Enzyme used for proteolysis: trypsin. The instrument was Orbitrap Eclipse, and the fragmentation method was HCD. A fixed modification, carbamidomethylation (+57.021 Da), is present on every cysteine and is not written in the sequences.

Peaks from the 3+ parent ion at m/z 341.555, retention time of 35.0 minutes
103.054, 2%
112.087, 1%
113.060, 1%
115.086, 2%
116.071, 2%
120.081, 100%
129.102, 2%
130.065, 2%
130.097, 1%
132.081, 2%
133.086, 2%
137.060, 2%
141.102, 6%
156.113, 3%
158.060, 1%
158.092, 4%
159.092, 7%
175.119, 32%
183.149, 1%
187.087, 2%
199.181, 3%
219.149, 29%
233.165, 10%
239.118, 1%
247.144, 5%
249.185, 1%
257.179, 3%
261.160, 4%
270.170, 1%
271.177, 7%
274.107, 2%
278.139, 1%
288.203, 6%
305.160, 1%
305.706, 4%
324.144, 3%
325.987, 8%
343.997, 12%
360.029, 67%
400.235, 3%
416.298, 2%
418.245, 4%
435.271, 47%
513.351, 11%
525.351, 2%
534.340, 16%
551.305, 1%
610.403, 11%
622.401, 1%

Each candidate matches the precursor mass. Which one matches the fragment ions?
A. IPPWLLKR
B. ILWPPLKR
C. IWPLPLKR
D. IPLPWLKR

Best fit: B

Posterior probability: 0.95
Peak annotations:
- imm. R-NH3, 112.087
- y_1-NH3, 158.092
- imm. W, 159.092
- y_1, 175.119
- a_2, 199.181
- y_4 2+, 257.179
- y_5 2+, 305.706
- y_3, 416.298
- y_4, 513.351
- y_5, 610.403